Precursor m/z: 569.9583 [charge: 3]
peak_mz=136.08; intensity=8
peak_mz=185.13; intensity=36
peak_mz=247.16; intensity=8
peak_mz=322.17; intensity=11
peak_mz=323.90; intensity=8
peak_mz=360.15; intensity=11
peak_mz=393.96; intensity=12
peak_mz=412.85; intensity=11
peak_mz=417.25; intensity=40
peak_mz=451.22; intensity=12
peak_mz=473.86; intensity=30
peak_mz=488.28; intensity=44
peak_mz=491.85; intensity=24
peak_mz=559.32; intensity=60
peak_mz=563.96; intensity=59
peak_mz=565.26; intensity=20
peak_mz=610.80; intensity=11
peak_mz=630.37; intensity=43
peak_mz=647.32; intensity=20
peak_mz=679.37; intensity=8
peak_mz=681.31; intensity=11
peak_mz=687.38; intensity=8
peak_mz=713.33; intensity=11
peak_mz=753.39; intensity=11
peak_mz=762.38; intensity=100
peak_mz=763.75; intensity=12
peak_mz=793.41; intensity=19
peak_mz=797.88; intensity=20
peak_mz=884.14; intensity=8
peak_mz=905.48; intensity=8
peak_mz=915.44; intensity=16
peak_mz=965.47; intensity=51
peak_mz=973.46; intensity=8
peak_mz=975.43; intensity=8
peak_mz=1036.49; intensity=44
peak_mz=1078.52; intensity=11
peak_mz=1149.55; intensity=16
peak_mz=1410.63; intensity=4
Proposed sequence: LATEEKAGDYAAALER 99%
PTMs: none; Molecular formula: C73H118N20O27; Theoretical neutral mass: 1706.8475 Da; Precursor error: +3.2 ppm; Backbone bonds with an ion: 10 of 15; Observed mass: 1706.853 Da; Residues the ladder does not order: T3-E4, E5-K6, G8-D9, L14-R16
Interpreted peaks:
136.08  imm(Y)
185.13  b2
417.25  y3
488.28  y4
559.32  y5
563.96  prec-H2O³⁺
610.80  b12²⁺
647.32  y12²⁺
762.38  y14²⁺
793.41  y7
797.88  y15²⁺
915.44  b9
965.47  y9
1036.49  y10
1078.52  b10
1149.55  b11

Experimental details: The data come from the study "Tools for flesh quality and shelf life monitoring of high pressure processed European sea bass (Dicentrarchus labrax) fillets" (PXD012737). The sample material stems from Dicentrarchus labrax. Experimental condition: run type: pooled QC. Proteolytic enzyme: trypsin. Note that the instrument was TripleTOF 5600.